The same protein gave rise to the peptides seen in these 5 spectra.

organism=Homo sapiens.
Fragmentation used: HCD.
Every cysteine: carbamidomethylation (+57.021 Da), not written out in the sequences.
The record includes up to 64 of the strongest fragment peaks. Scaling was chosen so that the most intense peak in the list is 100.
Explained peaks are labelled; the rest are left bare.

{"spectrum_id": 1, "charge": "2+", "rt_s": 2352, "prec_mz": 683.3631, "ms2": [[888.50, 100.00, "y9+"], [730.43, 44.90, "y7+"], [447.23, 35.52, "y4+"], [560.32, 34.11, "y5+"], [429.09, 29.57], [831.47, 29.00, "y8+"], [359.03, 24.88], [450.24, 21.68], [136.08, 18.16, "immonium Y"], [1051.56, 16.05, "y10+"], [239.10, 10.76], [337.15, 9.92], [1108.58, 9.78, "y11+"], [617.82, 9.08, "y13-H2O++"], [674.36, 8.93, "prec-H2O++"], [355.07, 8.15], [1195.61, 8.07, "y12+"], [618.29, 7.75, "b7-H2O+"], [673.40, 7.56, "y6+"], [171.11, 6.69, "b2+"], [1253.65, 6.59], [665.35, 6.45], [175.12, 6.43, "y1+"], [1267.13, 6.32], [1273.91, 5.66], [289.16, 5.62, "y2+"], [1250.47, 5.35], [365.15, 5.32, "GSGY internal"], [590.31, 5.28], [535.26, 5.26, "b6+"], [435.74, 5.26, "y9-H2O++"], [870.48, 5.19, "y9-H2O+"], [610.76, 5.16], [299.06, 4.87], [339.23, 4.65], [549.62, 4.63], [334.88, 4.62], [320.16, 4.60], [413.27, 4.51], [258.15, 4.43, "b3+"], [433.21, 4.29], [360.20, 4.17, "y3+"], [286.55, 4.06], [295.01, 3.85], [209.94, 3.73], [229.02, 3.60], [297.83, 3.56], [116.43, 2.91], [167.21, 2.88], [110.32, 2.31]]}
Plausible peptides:
  LGSGYGTGLLSANR (prob. 0.99)

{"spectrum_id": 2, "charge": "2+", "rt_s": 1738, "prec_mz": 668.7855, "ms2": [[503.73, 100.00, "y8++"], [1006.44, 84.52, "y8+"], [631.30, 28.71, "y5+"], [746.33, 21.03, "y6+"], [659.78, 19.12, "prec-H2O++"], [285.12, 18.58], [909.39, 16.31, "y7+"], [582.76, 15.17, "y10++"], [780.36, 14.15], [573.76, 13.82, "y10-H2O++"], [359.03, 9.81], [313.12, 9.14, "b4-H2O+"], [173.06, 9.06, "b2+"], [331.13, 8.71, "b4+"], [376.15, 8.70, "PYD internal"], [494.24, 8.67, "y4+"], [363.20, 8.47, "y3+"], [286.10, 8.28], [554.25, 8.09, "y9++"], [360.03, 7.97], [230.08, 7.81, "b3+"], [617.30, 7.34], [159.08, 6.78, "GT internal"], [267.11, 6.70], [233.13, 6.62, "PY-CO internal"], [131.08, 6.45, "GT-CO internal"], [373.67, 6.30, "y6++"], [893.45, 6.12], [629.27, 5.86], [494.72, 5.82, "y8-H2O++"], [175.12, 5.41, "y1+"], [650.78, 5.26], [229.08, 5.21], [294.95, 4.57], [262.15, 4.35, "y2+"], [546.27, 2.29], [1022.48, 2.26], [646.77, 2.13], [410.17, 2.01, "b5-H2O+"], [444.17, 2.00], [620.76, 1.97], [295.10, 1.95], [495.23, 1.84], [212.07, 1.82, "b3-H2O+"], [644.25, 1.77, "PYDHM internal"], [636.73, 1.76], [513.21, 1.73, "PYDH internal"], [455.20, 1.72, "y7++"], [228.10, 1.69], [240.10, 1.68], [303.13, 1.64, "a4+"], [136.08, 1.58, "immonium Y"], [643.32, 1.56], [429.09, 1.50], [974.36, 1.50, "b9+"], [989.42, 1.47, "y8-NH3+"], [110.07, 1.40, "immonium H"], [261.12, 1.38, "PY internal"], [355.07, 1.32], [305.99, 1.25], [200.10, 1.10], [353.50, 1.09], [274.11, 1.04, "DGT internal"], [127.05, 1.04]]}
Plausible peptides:
  GDGTPYDHMTSR (prob. 0.99)

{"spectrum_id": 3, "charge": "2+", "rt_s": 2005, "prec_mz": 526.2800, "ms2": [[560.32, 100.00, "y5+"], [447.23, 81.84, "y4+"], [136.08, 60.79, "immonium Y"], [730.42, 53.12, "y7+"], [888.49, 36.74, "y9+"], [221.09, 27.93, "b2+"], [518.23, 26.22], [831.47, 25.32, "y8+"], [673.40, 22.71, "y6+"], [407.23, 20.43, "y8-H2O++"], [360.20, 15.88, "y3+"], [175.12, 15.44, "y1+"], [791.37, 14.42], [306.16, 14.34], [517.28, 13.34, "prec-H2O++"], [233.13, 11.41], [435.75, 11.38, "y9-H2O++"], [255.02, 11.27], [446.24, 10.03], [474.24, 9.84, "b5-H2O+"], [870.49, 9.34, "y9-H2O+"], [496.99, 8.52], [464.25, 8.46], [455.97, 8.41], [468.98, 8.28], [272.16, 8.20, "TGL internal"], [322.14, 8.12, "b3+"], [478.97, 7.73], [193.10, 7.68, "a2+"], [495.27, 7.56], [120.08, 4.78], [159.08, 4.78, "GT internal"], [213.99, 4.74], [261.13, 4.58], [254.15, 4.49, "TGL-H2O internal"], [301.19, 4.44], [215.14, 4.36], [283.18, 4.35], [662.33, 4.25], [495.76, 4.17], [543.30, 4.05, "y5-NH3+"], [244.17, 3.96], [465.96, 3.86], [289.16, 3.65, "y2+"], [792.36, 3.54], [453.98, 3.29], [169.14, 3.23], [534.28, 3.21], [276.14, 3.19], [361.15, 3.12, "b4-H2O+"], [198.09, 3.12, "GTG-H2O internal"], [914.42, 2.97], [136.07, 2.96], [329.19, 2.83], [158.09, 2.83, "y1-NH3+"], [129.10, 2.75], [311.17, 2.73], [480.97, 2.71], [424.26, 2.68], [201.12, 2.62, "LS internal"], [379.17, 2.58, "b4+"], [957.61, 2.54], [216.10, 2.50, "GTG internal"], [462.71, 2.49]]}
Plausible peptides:
  YGTGLLSANR (prob. 0.99)

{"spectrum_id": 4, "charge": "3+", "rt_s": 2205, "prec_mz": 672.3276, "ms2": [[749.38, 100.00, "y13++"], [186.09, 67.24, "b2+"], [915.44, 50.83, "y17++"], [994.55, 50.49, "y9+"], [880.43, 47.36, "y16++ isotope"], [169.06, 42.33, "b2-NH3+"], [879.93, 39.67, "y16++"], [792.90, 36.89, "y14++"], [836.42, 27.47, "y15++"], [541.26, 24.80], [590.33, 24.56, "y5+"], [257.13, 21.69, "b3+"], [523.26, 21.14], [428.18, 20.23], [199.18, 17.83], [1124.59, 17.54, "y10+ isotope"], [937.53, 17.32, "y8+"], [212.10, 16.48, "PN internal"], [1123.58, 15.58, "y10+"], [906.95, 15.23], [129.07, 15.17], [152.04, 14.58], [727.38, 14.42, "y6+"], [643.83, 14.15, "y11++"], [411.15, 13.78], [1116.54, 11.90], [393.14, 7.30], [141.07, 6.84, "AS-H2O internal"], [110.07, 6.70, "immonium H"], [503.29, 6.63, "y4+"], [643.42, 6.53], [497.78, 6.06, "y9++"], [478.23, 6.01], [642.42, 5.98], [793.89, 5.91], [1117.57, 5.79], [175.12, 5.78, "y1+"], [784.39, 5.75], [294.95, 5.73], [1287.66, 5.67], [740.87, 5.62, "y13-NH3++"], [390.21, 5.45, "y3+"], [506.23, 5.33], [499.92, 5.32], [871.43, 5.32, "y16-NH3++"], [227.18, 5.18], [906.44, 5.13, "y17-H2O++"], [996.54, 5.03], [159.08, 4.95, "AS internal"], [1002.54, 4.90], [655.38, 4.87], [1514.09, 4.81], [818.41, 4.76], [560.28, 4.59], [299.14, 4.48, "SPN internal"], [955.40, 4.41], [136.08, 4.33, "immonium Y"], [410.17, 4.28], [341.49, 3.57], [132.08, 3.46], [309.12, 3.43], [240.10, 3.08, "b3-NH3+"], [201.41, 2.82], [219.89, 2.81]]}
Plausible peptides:
  GQASSSPNYEGPLHSLQSR (prob. 0.99)

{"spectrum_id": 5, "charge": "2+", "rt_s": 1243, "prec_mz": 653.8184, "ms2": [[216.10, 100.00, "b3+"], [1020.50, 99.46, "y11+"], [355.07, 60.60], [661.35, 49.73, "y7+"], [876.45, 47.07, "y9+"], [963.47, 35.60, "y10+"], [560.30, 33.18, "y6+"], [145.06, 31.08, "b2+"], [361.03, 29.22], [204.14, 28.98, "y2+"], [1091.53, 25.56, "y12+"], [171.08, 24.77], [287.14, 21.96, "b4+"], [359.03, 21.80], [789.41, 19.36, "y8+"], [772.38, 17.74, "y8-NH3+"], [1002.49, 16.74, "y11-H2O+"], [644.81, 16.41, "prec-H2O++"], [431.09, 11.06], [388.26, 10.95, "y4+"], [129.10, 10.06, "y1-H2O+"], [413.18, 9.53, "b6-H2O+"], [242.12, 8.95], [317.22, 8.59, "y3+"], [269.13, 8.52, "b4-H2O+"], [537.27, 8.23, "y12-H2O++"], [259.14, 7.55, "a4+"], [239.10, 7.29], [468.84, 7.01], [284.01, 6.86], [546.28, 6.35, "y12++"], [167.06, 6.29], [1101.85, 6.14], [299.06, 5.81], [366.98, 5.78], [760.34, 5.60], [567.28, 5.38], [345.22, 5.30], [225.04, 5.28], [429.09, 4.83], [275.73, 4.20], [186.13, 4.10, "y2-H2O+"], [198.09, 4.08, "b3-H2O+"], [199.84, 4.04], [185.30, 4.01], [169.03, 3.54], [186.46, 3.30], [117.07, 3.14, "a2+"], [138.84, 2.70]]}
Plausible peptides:
  SGAAGSSQTGDALGK (prob. 0.99)

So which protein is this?
Transcription factor 4 (TCF4, P15884).

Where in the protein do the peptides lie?
GDGTPYDHMTSR (72-83), SGAAGSSQTGDALGK (312-326), GQASSSPNYEGPLHSLQSR (367-385), LGSGYGTGLLSANR (433-446), YGTGLLSANR (437-446).

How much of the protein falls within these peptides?
Covered residues: 60/667 (9%).